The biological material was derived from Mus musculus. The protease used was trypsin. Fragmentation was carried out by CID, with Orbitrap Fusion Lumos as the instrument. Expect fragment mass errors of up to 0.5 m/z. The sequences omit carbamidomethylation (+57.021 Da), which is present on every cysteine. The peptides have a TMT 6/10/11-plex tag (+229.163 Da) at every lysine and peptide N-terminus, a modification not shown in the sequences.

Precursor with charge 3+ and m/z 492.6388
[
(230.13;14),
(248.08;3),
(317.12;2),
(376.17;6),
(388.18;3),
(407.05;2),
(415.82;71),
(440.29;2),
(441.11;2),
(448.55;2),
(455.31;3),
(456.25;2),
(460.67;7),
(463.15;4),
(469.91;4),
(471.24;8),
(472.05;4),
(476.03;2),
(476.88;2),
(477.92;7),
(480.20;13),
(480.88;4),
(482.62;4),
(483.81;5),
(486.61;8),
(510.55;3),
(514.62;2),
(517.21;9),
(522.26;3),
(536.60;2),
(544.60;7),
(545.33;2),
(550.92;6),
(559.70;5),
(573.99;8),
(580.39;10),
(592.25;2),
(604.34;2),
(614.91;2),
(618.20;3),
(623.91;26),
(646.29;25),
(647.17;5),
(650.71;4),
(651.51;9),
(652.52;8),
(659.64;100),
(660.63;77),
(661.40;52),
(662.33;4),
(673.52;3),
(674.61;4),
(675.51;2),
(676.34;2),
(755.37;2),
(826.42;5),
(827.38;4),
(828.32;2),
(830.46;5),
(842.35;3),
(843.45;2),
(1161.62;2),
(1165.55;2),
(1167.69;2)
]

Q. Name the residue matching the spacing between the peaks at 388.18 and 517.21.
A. The residue matching the gap of 129.03 is glutamate (E), residue mass 129.04.

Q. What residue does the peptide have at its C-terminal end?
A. Residue: lysine (K).

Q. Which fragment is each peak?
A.
ion	m/z
y1	376.17
y3	830.46
y3^2+	415.82
y4^2+	480.20
y6^2+	580.39
b1	317.12
b2	388.18
b3	517.21
b4	646.29
b6^2+	550.92
b4 13C	647.17

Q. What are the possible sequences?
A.
1. SAEEPKK (98%)

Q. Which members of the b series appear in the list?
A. b1, b2, b3, b4 and b6.

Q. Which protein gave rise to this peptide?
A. Heterochromatin protein 1-binding protein 3 (Hp1bp3, Q3TEA8), residues 112 to 118.

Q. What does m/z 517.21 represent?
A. Peak at m/z 517.21, assigned b3: the first 3 residues (SAE), charge 1+.

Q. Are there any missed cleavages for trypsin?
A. Cleavage did not occur after K6; the total is 1.